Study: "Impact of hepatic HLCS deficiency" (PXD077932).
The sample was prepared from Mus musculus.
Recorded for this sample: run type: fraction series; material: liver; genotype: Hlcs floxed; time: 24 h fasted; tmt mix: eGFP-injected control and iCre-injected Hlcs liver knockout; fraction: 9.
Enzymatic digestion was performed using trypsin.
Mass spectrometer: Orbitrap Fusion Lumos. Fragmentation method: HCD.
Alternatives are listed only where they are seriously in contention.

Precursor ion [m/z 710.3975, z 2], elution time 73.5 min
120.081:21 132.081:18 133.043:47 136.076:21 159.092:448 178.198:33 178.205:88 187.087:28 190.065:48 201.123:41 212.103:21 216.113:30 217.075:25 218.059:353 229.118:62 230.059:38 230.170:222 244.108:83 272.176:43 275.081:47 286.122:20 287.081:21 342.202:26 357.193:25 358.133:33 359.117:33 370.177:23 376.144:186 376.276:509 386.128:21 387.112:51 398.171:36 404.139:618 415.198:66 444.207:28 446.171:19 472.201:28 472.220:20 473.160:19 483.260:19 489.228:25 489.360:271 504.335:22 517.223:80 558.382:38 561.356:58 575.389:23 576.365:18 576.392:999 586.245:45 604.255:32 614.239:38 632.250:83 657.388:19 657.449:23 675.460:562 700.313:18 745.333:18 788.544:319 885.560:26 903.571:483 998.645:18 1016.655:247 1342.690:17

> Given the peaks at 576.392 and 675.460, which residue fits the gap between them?
The gap amounts to 99.068; the matching residue is valine (V) at residue mass 99.068.

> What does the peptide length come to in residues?
10 residues.

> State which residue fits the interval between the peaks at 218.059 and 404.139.
gap=186.080; residue=tryptophan (W); residue mass=186.079

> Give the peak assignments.
376.276 [y1], 489.360 [y2], 576.392 [y3], 675.460 [y4], 788.544 [y5], 903.571 [y6], 1016.655 [y7], 218.059 [b2], 404.139 [b3], 517.223 [b4], 632.250 [b5], 745.333 [b6], 558.382 [y3-H2O], 657.449 [y4-H2O], 885.560 [y6-H2O], 998.645 [y7-H2O], 386.128 [b3-H2O], 614.239 [b5-H2O], 133.043 [a1], 190.065 [a2], 376.144 [a3], 489.228 [a4], 604.255 [a5], 201.123 [internal SL], 216.113 [internal GW-CO], 229.118 [internal LD], 244.108 [internal GW], 342.202 [internal LDL], 357.193 [internal GWL], 415.198 [internal WLD], 472.220 [internal GWLD], 159.092 [Imm-W], 230.170 [cleaved tag]

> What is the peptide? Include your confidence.
C[Carbamidomethyl]GWLDLVSLK[TMT6plex] (99%)